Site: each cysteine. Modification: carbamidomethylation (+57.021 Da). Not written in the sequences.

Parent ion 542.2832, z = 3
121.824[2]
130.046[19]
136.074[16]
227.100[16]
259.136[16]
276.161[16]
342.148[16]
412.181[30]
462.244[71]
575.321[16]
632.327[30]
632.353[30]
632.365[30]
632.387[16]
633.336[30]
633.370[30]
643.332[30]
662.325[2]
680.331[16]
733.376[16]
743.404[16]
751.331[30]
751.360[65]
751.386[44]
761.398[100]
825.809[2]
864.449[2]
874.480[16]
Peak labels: y6 at 761.398, y3 at 462.244, b7 at 751.360, int(PENA) at 412.181, y5 at 632.353, y11²⁺ at 643.332, b2 at 227.100, y2-NH3 at 259.136, y2 at 276.161, y4 at 575.321, b6 at 680.331, y6-H2O at 743.404, y7 at 874.480, b6-H2O at 662.325, b8 at 864.449
Hits:
1. EPIPENALEGLWTR 99%
Modifications: none
Formula: C73H113N19O23
Theoretical neutral mass: 1623.8257 Da
Precursor mass error: +1.3 ppm
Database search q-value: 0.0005
Neutral mass: 1623.828 Da

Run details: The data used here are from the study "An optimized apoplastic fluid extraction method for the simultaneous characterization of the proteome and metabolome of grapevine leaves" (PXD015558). This sample is of Vitis vinifera origin. Sample conditions: material: leaf apoplastic fluid; extract: apoplastic proteins, methanol/ammonium acetate precipitated, in-gel trypsin digest. Proteins were cut into peptides with trypsin. The instrument in this experiment was TripleTOF 6600.